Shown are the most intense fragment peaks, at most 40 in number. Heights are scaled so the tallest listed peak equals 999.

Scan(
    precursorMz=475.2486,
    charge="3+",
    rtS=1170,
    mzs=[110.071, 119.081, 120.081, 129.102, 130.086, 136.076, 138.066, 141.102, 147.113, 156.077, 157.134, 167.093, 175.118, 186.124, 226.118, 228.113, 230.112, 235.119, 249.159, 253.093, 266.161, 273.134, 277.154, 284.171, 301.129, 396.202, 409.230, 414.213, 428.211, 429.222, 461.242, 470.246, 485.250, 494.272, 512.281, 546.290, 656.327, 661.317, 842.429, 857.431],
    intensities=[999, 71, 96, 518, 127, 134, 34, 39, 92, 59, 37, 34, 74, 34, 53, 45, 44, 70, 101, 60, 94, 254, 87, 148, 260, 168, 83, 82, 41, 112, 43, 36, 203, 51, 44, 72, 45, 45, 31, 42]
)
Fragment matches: 147.113 [y1 +K] | 284.171 [y2 +H] | 512.281 [y4 +LD] | 842.429 [y7 +SDK] | 470.246 [y8^2 +P] | 301.129 [b2 +HY] | 414.213 [b3 +L] | 485.250 [b4 +A] | 129.102 [y1-H2O] | 130.086 [y1-NH3] | 266.161 [y2-H2O] | 494.272 [y4-H2O] | 461.242 [y8-H2O^2] | 396.202 [b3-H2O] | 273.134 [a2] | 249.159 [int. YL-CO] | 253.093 [int. DH] | 277.154 [int. YL] | 428.211 [int. PSDK] | 656.327 [int. PSDKLD] | 110.071 [imm. H] | 136.076 [imm. Y]
Ranked matches: {"HYLAPSDKLDHK": "99%"}
Modifications: none
Precursor error: -1.1 ppm
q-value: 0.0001
Species: Escherichia coli
Neutral mass: 1422.724 Da
Residues whose order the peaks leave open: H1-Y2, S6-K8, L9-D10

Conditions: The sample was sourced from Escherichia coli. Proteolysis: trypsin. Instrument: Q Exactive (fragmentation by HCD).